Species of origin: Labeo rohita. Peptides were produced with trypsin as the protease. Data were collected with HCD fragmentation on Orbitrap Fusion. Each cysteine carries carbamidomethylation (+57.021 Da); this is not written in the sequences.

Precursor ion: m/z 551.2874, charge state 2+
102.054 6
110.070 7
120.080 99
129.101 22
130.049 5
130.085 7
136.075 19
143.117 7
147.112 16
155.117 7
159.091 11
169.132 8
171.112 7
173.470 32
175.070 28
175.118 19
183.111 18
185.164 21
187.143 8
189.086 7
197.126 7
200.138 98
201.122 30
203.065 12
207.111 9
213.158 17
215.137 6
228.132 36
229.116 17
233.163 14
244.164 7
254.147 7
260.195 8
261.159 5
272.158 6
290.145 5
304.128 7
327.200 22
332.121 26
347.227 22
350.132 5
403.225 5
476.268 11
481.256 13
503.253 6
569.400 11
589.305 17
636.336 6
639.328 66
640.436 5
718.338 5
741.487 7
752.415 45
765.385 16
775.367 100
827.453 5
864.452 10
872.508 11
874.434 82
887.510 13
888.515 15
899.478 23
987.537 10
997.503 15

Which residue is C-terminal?
Residue: arginine (R).

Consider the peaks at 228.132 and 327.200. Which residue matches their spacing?
The gap equals 99.068 and corresponds to valine (V), which has a residue mass of 99.068.

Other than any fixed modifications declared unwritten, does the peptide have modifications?
No, there is none to report.

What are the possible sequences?
  NLVGEWIDR [0.99]

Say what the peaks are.
ion	m/z
imm E	102.054
imm W	159.091
y1	175.118
a2	200.138
b2	228.132
y2	290.145
b3	327.200
y3	403.225
y4	589.305
y6	775.367
y7	874.434